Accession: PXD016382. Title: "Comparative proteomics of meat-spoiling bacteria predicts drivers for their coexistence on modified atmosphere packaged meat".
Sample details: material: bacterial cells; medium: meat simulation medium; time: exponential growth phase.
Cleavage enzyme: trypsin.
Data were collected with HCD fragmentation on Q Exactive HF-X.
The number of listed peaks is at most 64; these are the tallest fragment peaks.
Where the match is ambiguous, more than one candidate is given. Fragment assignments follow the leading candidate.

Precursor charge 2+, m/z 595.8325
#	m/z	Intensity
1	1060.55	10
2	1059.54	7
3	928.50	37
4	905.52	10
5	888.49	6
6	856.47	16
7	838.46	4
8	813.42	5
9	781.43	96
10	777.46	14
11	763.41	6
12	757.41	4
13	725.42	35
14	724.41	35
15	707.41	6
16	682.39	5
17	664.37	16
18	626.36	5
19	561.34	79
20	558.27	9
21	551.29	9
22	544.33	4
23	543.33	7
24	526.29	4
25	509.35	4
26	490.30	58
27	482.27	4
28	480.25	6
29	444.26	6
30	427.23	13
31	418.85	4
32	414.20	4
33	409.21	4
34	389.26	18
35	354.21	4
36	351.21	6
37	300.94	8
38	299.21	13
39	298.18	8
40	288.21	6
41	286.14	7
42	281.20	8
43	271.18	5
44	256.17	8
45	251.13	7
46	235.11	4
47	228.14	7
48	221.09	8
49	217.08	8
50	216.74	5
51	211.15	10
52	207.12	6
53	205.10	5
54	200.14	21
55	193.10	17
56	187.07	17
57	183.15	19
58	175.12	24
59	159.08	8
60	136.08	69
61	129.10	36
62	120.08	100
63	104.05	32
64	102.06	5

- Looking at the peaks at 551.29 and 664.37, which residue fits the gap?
  With a residue mass of 113.08, leucine or isoleucine (L/I) matches the gap of 113.08.

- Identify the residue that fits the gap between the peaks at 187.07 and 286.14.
  The interval measures 99.07 and matches valine (V), residue mass 99.07.

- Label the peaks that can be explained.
  imm E (102.06); imm F (120.08); y_1-H2O (129.10); a_2 (159.08); b_2 (187.07); b_3 (286.14); y_3 (351.21); b_4 (414.20); y_8-H2O++ (444.26); y_4 (480.25); y_5 (551.29); y_6 (664.37); y_7 (777.46); y_8-NH3 (888.49); y_8 (905.52)

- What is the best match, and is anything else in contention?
  DAVQILAEGFK
Assignment confidence: 99%
Probably co-isolated: AKVPLSEMFGYATTLR [z=3] - y_1 (175.12); b_2 (200.14); y_2 (288.21); b_3 (299.21); y_3 (389.26); y_4 (490.30); b_5 (509.35); y_5 (561.34); y_6 (724.41); y_7 (781.43); b_8 (856.47); y_8 (928.50); y_9 (1059.54)